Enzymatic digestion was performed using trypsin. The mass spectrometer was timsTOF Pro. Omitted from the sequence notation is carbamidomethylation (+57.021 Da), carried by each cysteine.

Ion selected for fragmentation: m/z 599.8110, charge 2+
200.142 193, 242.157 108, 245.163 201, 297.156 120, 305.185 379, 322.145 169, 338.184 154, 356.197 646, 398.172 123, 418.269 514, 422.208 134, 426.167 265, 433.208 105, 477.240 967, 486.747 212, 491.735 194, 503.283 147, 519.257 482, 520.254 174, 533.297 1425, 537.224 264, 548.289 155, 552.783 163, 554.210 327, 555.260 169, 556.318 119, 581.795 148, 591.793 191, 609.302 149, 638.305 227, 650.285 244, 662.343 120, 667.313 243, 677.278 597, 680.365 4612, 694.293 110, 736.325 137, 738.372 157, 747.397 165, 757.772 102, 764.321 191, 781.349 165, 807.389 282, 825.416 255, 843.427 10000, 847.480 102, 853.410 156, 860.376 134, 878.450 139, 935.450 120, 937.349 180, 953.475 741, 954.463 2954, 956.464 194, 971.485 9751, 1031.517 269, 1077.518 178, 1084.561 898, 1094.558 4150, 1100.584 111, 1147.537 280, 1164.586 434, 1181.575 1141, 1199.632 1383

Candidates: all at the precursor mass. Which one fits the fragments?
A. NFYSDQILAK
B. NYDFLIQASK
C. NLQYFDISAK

Chosen: C (NLQYFDISAK).

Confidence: almost certain
Assignments: 200.142 [a2], 305.185 [y3], 338.184 [b3-18], 356.197 [b3], 418.269 [y4], 422.208 [y7(2+)], 426.167 [YFD internal], 477.240 [y8-18(2+)], 519.257 [b4], 533.297 [y5], 662.343 [y6-18], 680.365 [y6], 764.321 [b6-17], 781.349 [b6], 825.416 [y7-18], 843.427 [y7], 953.475 [y8-18], 954.463 [y8-17], 971.485 [y8], 1084.561 [y9]